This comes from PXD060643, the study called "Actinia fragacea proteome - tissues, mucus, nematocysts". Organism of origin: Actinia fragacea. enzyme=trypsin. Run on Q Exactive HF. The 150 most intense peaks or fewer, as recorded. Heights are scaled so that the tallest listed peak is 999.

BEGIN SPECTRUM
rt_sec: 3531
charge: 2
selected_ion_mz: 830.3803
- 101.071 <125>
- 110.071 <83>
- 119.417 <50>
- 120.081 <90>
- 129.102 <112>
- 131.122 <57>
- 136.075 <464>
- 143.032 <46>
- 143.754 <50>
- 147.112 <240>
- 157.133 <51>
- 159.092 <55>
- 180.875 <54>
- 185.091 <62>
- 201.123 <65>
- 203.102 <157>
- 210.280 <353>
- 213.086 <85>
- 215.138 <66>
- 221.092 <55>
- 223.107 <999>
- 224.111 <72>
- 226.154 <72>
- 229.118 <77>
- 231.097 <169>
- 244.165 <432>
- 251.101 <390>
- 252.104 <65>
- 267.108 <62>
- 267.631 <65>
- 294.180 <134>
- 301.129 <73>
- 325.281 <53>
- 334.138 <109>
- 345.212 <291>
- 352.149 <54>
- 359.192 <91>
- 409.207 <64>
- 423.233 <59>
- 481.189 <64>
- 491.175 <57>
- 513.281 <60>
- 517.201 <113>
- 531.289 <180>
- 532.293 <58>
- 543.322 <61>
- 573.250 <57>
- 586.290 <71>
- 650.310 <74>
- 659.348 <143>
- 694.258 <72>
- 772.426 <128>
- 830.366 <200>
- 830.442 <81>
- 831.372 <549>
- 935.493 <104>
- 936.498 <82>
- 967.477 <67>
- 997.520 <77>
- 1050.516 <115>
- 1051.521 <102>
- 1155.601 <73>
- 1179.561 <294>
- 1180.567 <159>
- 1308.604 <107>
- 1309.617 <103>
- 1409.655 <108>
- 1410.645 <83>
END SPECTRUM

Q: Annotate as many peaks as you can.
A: y_1 = 147.112 | y_2 = 244.165 | y_3 = 345.212 | y_4 = 531.289 | y_5 = 659.348 | y_6 = 772.426 | y_7 = 935.493 | y_8 = 1050.516 | y_9 = 1179.561 | y_10 = 1308.604 | y_11 = 1409.655 | b_2 = 251.101 | b_3 = 352.149 | b_4 = 481.189 | y_1-H2O = 129.102 | y_2-H2O = 226.154 | y_4-H2O = 513.281 | b_3-H2O = 334.138 | a_2 = 223.107 | internal TE-CO = 203.102 | internal TE-H2O = 213.086 | internal TE = 231.097 | immonium Q = 101.071 | immonium Y = 136.075 | immonium W = 159.092 | a_2 13C = 224.111 | b_2 13C = 252.104 | y_4 13C = 532.293 | y_7 13C = 936.498 | y_8 13C = 1051.521 | y_9 13C = 1180.567 | y_10 13C = 1309.617

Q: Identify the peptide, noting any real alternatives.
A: SYTEEDYLQWTPK (0.99)

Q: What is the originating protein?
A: Uncharacterized protein LOC116293896 (LOC116293896, A0A6P8HQ79, Actinia tenebrosa), residues 96 to 108.

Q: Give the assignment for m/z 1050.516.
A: The identity of the m/z 1050.516 peak is y_8: the last 8 residues (DYLQWTPK), charge 1+.

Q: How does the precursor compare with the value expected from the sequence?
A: Calc. m/z 830.3805, error -0.2 ppm.